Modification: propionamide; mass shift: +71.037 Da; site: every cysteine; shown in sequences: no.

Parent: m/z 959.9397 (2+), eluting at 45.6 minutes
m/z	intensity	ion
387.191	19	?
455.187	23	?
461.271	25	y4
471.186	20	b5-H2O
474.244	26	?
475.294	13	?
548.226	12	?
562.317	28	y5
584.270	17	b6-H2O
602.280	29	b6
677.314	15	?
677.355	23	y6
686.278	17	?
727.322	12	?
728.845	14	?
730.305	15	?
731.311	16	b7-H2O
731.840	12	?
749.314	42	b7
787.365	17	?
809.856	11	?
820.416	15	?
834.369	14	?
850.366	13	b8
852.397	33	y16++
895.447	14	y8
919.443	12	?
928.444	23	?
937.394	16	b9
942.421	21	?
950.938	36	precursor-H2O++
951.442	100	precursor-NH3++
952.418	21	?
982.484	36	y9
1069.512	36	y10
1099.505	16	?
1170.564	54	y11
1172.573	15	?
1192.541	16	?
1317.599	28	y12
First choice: SQADSLM[Oxidation]TSSAFDTSQVK, confident
Modified residues: oxidation on M7
Molecular formula: C78H127N21O33S
Matched intensity: 61%
Backbone bonds with an ion: 9 of 17
Protein: Spectrin alpha chain, non-erythrocytic 1 (SPTAN1, Q13813)
Organism: Homo sapiens
Measured neutral mass: 1917.865 Da
Termini: one end was not made by the enzyme

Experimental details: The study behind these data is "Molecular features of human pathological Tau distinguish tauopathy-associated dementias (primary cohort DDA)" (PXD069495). Origin (species): Homo sapiens. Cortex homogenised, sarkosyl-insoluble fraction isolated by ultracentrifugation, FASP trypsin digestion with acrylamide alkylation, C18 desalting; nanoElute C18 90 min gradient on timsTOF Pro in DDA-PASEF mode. Experimental condition: material: cerebral cortex; clinical group: chronic traumatic encephalopathy; extract: sarkosyl-insoluble fraction. Proteolysis was carried out with trypsin. MS instrument: timsTOF Pro.